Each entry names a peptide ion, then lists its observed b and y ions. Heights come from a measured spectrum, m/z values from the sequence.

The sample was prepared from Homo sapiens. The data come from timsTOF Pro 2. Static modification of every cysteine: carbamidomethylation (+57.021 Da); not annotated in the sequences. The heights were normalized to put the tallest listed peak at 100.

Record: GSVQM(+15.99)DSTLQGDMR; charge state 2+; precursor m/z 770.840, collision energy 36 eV
306.1594 [81] = y2
372.1878 [77] = b4
478.2079 [100] = y4
519.2231 [63] = b5
606.2664 [85] = y5
634.2501 [81] = b6
719.3505 [58] = y6
721.2821 [26] = b7
820.3982 [29] = y7
822.3298 [14] = b8
907.4302 [45] = y8
935.4139 [53] = b9
1022.4572 [14] = y9
1063.4724 [28] = b10
1120.4939 [14] = b11
1169.4926 [28] = y10
1297.5511 [14] = y11
1366.5614 [36] = b13

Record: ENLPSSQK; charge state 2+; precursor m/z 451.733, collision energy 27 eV
244.0928 [28] = b2
275.1714 [14] = y2
362.2034 [22] = y3
449.2354 [35] = y4
546.2882 [100] = y5
659.3723 [18] = y6
773.4152 [9] = y7

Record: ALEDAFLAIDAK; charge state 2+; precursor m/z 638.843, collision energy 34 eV
218.1499 [11] = y2
314.1711 [57] = b3
333.1768 [45] = y3
429.1980 [53] = b4
446.2609 [45] = y4
500.2351 [28] = b5
517.2980 [83] = y5
630.3821 [99] = y6
647.3035 [43] = b6
760.3876 [13] = b7
777.4505 [65] = y7
831.4247 [4] = b8
848.4876 [21] = y8
963.5146 [100] = y9
1092.5571 [46] = y10

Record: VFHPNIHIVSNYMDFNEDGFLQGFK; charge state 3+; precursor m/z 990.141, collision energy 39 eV
351.2027 [63] = y3
384.2030 [59] = b3
423.2245 [58] = b7^2
479.2613 [59] = y4
479.7665 [49] = b8^2
529.3007 [100] = b9^2
572.8167 [57] = b10^2
592.3453 [27] = y5
629.8382 [71] = b11^2
651.3117 [46] = y11^2
708.3828 [22] = b6
711.3699 [67] = b12^2
776.8901 [44] = b13^2
796.4352 [25] = y7
834.4036 [64] = b14^2
845.4417 [23] = b7
907.9378 [13] = b15^2
911.4622 [12] = y8
956.4146 [52] = y16^2
964.9592 [23] = b16^2
1029.4806 [28] = b17^2
1086.9940 [11] = b18^2
1131.0203 [56] = y19^2
1154.5476 [23] = y10
1189.0389 [47] = b20^2
1293.1101 [37] = y22^2
1301.6161 [25] = y11
1547.6835 [24] = y13
1667.7999 [11] = b14

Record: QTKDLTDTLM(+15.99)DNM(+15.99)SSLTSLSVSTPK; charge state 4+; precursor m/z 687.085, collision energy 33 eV
244.1656 [27] = y2
409.7345 [29] = y8^2
531.3137 [20] = y5
582.2843 [25] = b10^2
618.3457 [45] = y6
687.3672 [23] = b6
813.8529 [28] = b14^2
818.4618 [100] = y8
857.3690 [14] = b15^2
865.4028 [18] = y16^2
964.4348 [31] = b17^2